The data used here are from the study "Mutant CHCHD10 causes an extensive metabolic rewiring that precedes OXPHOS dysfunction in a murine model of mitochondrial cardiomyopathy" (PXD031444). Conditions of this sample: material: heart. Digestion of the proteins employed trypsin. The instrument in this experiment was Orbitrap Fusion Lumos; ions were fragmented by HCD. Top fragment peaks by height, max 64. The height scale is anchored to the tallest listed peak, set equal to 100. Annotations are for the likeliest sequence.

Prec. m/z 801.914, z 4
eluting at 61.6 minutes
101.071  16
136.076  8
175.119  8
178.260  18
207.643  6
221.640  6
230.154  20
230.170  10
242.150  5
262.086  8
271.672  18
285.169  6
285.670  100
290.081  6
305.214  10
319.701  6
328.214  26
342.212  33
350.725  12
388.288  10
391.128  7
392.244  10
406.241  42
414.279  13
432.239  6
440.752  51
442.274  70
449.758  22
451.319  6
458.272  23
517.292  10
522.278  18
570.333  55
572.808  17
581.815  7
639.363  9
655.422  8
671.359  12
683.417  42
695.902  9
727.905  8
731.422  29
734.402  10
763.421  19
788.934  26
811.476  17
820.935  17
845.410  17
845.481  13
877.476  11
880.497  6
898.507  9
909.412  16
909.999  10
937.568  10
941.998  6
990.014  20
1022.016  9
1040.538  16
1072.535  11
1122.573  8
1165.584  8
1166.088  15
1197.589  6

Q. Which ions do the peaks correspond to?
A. 175.119 y1 | 909.412 y8 | 671.359 y9++ | 727.905 y10++ | 763.421 y11++ | 820.935 y12++ | 877.476 y13++ | 941.998 y14++ | 1022.016 y15++ | 1072.535 y16++ | 1197.589 y18++ | 442.274 b1 | 221.640 b1++ | 570.333 b2 | 285.670 b2++ | 683.417 b3 | 342.212 b3++ | 811.476 b4 | 406.241 b4++ | 898.507 b5 | 449.758 b5++ | 581.815 b7++ | 458.272 y4-CH4SO | 845.410 y8-CH4SO | 639.363 y9-CH4SO++ | 695.902 y10-CH4SO++ | 731.422 y11-CH4SO++ | 788.934 y12-CH4SO++ | 845.481 y13-CH4SO++ | 909.999 y14-CH4SO++ | 990.014 y15-CH4SO++ | 1040.538 y16-CH4SO++ | 1165.584 y18-CH4SO++ | 880.497 b5-H2O | 440.752 b5-H2O++ | 572.808 b7-H2O++ | 414.279 a1 | 655.422 a3 | 242.150 internal QI | 262.086 internal TC[Carbamidomethyl] | 290.081 internal C[Carbamidomethyl]E | 391.128 internal TC[Carbamidomethyl]E | 101.071 imm Q | 136.076 imm Y | 305.214 intact tag | 1166.088 y18-CH4SO++ M+1

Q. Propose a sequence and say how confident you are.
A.
- [TMTpro]-HQIQSYTC[Carbamidomethyl]EIDALK[TMTpro]GTNDSLM[Oxidation]R, 99%

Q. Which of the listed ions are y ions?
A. y1, y8, y9, y10, y11, y12, y13, y14, y15, y16 and y18.

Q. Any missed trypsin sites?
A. The missed-cleavage count is 1, with no cut after K14.

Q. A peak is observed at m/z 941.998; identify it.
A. Identity of m/z 941.998: y14++ - the last 14 residues (EIDALKGTNDSLMR), charge 2+.

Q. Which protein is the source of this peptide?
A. Desmin (Des, P31001), residues 325 to 346.